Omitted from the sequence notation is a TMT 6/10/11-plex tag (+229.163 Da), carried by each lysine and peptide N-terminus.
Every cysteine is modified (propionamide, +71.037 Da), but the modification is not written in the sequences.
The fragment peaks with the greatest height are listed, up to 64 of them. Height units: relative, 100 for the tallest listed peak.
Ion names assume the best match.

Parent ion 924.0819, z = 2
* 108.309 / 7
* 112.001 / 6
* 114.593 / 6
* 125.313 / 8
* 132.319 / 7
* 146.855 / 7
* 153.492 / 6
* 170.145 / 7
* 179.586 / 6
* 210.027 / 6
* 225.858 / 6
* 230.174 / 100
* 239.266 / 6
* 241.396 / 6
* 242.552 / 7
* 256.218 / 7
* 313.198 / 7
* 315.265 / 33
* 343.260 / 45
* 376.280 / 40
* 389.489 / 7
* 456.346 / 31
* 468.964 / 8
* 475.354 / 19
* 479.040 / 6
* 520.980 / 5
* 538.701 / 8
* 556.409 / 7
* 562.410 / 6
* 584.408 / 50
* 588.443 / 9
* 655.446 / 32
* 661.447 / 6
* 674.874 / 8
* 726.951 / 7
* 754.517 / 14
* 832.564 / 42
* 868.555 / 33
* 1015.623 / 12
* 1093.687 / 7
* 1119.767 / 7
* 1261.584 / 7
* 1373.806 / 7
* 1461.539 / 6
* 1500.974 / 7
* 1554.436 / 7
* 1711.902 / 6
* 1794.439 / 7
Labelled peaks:
tag ion: 230.174
a_1: 315.265
b_1: 343.260
y_1: 376.280
b_2: 456.346
y_2: 475.354
a_3: 556.409
b_3: 584.408
y_3: 588.443
b_4: 655.446
b_5: 754.517
y_5: 832.564
b_6: 868.555
b_7: 1015.623
y_7: 1093.687
Possible identities:
  ILQAVNFPFLVK [99%]
Modifications: only the fixed ones; Chemical formula: C85[13C]8H149N17[15N]2O19; Precursor mass error: +0.3 ppm; Bond coverage: 10 of 11; From protein: cAMP-dependent protein kinase catalytic subunit alpha (Prkaca, P05132); Position in protein: 95-106; Species: Mus musculus; Neutral mass: 1846.149 Da; Order taken from the database: P8-F9

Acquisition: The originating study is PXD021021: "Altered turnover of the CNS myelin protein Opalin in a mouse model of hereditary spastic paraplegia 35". Source species: Mus musculus. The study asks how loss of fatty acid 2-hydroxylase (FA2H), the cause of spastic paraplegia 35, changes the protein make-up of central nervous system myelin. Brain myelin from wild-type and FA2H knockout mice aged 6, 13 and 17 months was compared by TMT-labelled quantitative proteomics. Recorded for this sample: material: brain myelin; mixed conditions: wild type and FA2H knockout at 6, 13 and 17 months. Proteins were proteolysed with trypsin. Measurements were performed with LTQ Orbitrap Velos as the instrument. Peaks come from MaxQuant's processed lists, in which most multiply charged fragments are given as 1+.